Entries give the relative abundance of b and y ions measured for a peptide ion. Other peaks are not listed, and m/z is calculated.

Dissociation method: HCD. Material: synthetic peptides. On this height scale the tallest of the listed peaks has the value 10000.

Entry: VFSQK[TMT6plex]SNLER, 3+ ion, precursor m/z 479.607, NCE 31
mz=175.12; rel=600; ion=y1+
mz=247.14; rel=900; ion=b2+
mz=304.16; rel=100; ion=y2+
mz=334.18; rel=100; ion=b3+
mz=417.25; rel=300; ion=y3+
mz=488.29; rel=1200; ion=y6++
mz=531.29; rel=300; ion=y4+
mz=552.32; rel=1200; ion=y7++
mz=595.84; rel=10000; ion=y8++
mz=618.32; rel=1100; ion=y5+
mz=669.37; rel=3201; ion=y9++

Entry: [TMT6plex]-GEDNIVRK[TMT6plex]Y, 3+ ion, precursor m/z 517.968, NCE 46
mz=287.19; rel=900; ion=b1+
mz=348.22; rel=200; ion=y3++
mz=416.23; rel=1899; ion=b2+
mz=454.30; rel=200; ion=y5++
mz=507.28; rel=400; ion=b7++
mz=511.32; rel=1200; ion=y6++
mz=531.26; rel=9902; ion=b3+
mz=539.34; rel=2600; ion=y2+
mz=568.83; rel=300; ion=y7++
mz=645.30; rel=10000; ion=b4+
mz=695.44; rel=300; ion=y3+
mz=758.39; rel=1899; ion=b5+
mz=857.46; rel=800; ion=b6+
mz=1013.56; rel=300; ion=b7+

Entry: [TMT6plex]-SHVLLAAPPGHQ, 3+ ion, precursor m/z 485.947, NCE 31
mz=227.63; rel=700; ion=b2++
mz=268.13; rel=1500; ion=y5++
mz=277.17; rel=4399; ion=b3++
mz=284.14; rel=500; ion=y2+
mz=303.65; rel=100; ion=y6++
mz=317.20; rel=200; ion=b1+
mz=333.71; rel=6899; ion=b4++
mz=341.16; rel=200; ion=y3+
mz=390.25; rel=4299; ion=b5++
mz=425.77; rel=2500; ion=b6++
mz=438.21; rel=1899; ion=y4+
mz=454.26; rel=5601; ion=b2+
mz=461.29; rel=400; ion=b7++
mz=535.26; rel=10000; ion=y5+
mz=553.33; rel=4299; ion=b3+
mz=606.30; rel=1300; ion=y6+
mz=666.41; rel=1899; ion=b4+
mz=677.34; rel=800; ion=y7+
mz=779.50; rel=300; ion=b5+
mz=790.42; rel=600; ion=y8+
mz=850.53; rel=300; ion=b6+
mz=921.57; rel=400; ion=b7+

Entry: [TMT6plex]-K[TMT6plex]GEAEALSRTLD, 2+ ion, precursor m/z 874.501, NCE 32
mz=247.13; rel=400; ion=y2+
mz=504.28; rel=700; ion=y4+
mz=522.81; rel=3000; ion=b6++
mz=579.35; rel=3899; ion=b7++
mz=587.43; rel=5098; ion=b1+
mz=591.31; rel=1200; ion=y5+
mz=622.87; rel=1700; ion=b8++
mz=644.45; rel=600; ion=b2+
mz=700.92; rel=7598; ion=b9++
mz=704.39; rel=800; ion=y6+
mz=751.44; rel=5000; ion=b10++
mz=773.49; rel=4500; ion=b3+
mz=775.43; rel=5698; ion=y7+
mz=807.98; rel=10000; ion=b11++
mz=904.47; rel=500; ion=y8+
mz=973.57; rel=3701; ion=b5+
mz=975.51; rel=2600; ion=y9+
mz=1044.61; rel=1600; ion=b6+
mz=1104.55; rel=400; ion=y10+
mz=1157.69; rel=1400; ion=b7+
mz=1161.57; rel=2900; ion=y11+
mz=1244.73; rel=700; ion=b8+

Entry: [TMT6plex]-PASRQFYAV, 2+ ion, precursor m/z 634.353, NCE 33
mz=118.09; rel=500; ion=y1+
mz=189.12; rel=2000; ion=y2+
mz=321.20; rel=1700; ion=b4++
mz=352.19; rel=600; ion=y3+
mz=385.23; rel=1899; ion=b5++
mz=398.26; rel=1300; ion=b2+
mz=458.76; rel=2600; ion=b6++
mz=485.29; rel=600; ion=b3+
mz=540.30; rel=7500; ion=b7++
mz=575.81; rel=10000; ion=b8++
mz=641.39; rel=1100; ion=b4+
mz=783.41; rel=400; ion=y6+
mz=870.45; rel=600; ion=y7+
mz=916.52; rel=300; ion=b6+
mz=941.48; rel=700; ion=y8+
mz=1079.58; rel=500; ion=b7+
mz=1150.62; rel=300; ion=b8+

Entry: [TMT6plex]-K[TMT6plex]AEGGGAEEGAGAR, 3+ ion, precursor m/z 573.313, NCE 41
mz=175.12; rel=10000; ion=y1+
mz=294.22; rel=1801; ion=b1++
mz=303.18; rel=500; ion=y3+
mz=329.74; rel=500; ion=b2++
mz=394.26; rel=3000; ion=b3++
mz=422.77; rel=600; ion=b4++
mz=431.24; rel=4399; ion=y5+
mz=451.28; rel=600; ion=b5++
mz=479.79; rel=3101; ion=b6++
mz=515.31; rel=4700; ion=b7++
mz=560.28; rel=2800; ion=y6+
mz=579.83; rel=6602; ion=b8++
mz=644.35; rel=3799; ion=b9++
mz=672.86; rel=7998; ion=b10++
mz=689.32; rel=900; ion=y7+
mz=708.38; rel=2300; ion=b11++
mz=736.89; rel=1899; ion=b12++
mz=772.41; rel=1600; ion=b13++
mz=817.38; rel=600; ion=y9+
mz=874.40; rel=600; ion=y10+
mz=931.42; rel=3501; ion=y11+
mz=1060.47; rel=600; ion=y12+
mz=1131.50; rel=3301; ion=y13+

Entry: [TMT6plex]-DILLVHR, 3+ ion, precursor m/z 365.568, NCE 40
mz=156.59; rel=500; ion=y2++
mz=175.12; rel=4500; ion=y1+
mz=206.13; rel=100; ion=y3++
mz=312.18; rel=2700; ion=y2+
mz=345.20; rel=10000; ion=b1+
mz=411.25; rel=3101; ion=y3+
mz=458.28; rel=6602; ion=b2+
mz=524.33; rel=1700; ion=y4+
mz=571.37; rel=2900; ion=b3+
mz=684.45; rel=200; ion=b4+

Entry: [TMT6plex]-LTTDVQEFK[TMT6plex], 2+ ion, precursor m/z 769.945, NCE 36
mz=343.25; rel=5000; ion=b1+
mz=376.28; rel=4099; ion=y1+
mz=444.30; rel=2300; ion=b2+
mz=523.34; rel=4700; ion=y2+
mz=545.35; rel=1000; ion=b3+
mz=652.39; rel=2900; ion=y3+
mz=660.38; rel=10000; ion=b4+
mz=759.45; rel=2600; ion=b5+
mz=780.45; rel=3101; ion=y4+
mz=879.51; rel=4900; ion=y5+
mz=887.50; rel=2400; ion=b6+
mz=994.54; rel=1600; ion=y6+
mz=1016.55; rel=3101; ion=b7+
mz=1095.59; rel=1700; ion=y7+
mz=1163.61; rel=1300; ion=b8+
mz=1196.64; rel=3701; ion=y8+

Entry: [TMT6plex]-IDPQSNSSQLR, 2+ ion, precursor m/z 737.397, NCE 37
mz=175.12; rel=1300; ion=y1+
mz=288.20; rel=200; ion=y2+
mz=343.25; rel=1300; ion=b1+
mz=416.26; rel=100; ion=y3+
mz=458.28; rel=7700; ion=b2+
mz=503.29; rel=200; ion=y4+
mz=555.33; rel=100; ion=b3+
mz=590.33; rel=200; ion=y5+
mz=683.39; rel=700; ion=b4+
mz=704.37; rel=200; ion=y6+
mz=770.42; rel=300; ion=b5+
mz=791.40; rel=400; ion=y7+
mz=884.47; rel=400; ion=b6+
mz=919.46; rel=200; ion=y8+
mz=971.50; rel=300; ion=b7+
mz=1016.51; rel=10000; ion=y9+
mz=1058.53; rel=300; ion=b8+
mz=1131.54; rel=1000; ion=y10+
mz=1186.59; rel=400; ion=b9+
mz=1299.67; rel=300; ion=b10+

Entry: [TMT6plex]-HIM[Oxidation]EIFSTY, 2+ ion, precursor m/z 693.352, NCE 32
mz=182.08; rel=1899; ion=y1+
mz=283.13; rel=2300; ion=y2+
mz=367.23; rel=1100; ion=b1+
mz=370.16; rel=300; ion=y3+
mz=378.70; rel=10000; ion=b4++
mz=435.24; rel=4900; ion=b5++
mz=480.31; rel=1400; ion=b2+
mz=508.78; rel=400; ion=b6++
mz=552.29; rel=200; ion=b7++
mz=627.35; rel=1100; ion=b3+
mz=756.39; rel=5601; ion=b4+
mz=869.48; rel=5200; ion=b5+
mz=1016.54; rel=2700; ion=b6+
mz=1103.58; rel=800; ion=b7+
mz=1204.62; rel=100; ion=b8+

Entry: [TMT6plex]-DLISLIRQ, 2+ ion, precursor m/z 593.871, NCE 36
mz=147.08; rel=1400; ion=y1+
mz=303.18; rel=900; ion=y2+
mz=345.20; rel=5200; ion=b1+
mz=416.26; rel=700; ion=y3+
mz=458.28; rel=4299; ion=b2+
mz=520.84; rel=7500; ion=b7++
mz=529.35; rel=2300; ion=y4+
mz=571.37; rel=8799; ion=b3+
mz=616.38; rel=3201; ion=y5+
mz=658.40; rel=10000; ion=b4+
mz=729.46; rel=2800; ion=y6+
mz=771.48; rel=9502; ion=b5+
mz=842.55; rel=8901; ion=y7+
mz=884.57; rel=4500; ion=b6+

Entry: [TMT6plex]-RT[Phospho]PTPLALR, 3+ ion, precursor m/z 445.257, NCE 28
mz=175.12; rel=600; ion=y1+
mz=193.64; rel=200; ion=b1++
mz=284.15; rel=10000; ion=b2++
mz=285.19; rel=900; ion=y5++
mz=359.24; rel=200; ion=y3+
mz=383.20; rel=500; ion=b4++
mz=384.24; rel=700; ion=y7++
mz=472.32; rel=200; ion=y4+
mz=523.78; rel=300; ion=b7++
mz=569.38; rel=2900; ion=y5+
mz=580.33; rel=100; ion=b8++
mz=767.48; rel=2600; ion=y7+

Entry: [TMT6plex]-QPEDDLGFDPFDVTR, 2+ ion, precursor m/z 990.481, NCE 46
mz=175.12; rel=5801; ion=y1+
mz=276.17; rel=1300; ion=y2+
mz=358.23; rel=6299; ion=b1+
mz=375.24; rel=7202; ion=y3+
mz=455.28; rel=100; ion=b2+
mz=490.26; rel=800; ion=y4+
mz=584.32; rel=400; ion=b3+
mz=637.33; rel=300; ion=y5+
mz=699.35; rel=1000; ion=b4+
mz=734.38; rel=10000; ion=y6+
mz=814.38; rel=2100; ion=b5+
mz=927.46; rel=300; ion=b6+
mz=984.48; rel=500; ion=b7+
mz=1053.50; rel=100; ion=y9+
mz=1166.58; rel=200; ion=y10+
mz=1246.58; rel=200; ion=b9+

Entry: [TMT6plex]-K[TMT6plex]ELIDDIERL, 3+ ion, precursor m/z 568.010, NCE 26
mz=132.10; rel=500; ion=y1+
mz=288.20; rel=1300; ion=y2+
mz=294.22; rel=400; ion=b1++
mz=358.74; rel=2200; ion=b2++
mz=415.28; rel=1500; ion=b3++
mz=417.25; rel=300; ion=y3+
mz=471.82; rel=1100; ion=b4++
mz=529.34; rel=3799; ion=b5++
mz=586.85; rel=10000; ion=b6++
mz=643.39; rel=1300; ion=b7++
mz=645.36; rel=2100; ion=y5+
mz=707.91; rel=2500; ion=b8++
mz=760.38; rel=700; ion=y6+
mz=873.47; rel=700; ion=y7+
mz=986.55; rel=500; ion=y8+